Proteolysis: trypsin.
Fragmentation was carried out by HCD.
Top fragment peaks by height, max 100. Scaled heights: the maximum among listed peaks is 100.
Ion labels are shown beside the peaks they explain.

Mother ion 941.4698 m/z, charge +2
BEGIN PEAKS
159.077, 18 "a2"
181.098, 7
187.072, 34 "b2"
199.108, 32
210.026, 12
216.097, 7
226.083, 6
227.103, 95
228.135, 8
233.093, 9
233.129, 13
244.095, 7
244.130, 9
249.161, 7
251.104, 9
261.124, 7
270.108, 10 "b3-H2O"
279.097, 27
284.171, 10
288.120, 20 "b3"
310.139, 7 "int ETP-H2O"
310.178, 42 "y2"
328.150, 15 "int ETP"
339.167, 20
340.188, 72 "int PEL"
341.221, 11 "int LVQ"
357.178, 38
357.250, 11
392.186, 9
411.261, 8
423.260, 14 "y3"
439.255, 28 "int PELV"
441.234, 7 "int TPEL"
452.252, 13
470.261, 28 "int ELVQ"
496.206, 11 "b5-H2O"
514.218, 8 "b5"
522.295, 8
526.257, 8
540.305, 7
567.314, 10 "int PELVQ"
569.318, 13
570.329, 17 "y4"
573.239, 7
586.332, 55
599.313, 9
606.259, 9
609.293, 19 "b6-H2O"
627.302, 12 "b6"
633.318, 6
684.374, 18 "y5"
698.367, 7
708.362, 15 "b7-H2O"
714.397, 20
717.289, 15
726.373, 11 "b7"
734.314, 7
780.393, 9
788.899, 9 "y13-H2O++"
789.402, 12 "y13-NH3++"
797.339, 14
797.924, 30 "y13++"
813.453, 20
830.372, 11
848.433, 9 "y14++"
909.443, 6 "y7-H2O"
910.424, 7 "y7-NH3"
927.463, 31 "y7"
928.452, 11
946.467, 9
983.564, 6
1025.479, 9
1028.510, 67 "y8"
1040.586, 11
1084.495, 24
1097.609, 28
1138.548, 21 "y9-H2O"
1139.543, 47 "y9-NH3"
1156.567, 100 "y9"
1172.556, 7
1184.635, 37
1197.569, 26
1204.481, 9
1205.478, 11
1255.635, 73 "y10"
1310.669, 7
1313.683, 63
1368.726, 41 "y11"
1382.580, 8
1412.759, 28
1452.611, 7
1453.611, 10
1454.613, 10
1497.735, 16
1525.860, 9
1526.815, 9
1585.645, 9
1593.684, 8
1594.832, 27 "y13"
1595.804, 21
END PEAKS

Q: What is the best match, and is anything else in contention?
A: GETPELVQTNENFIYK
Confidence in the match: high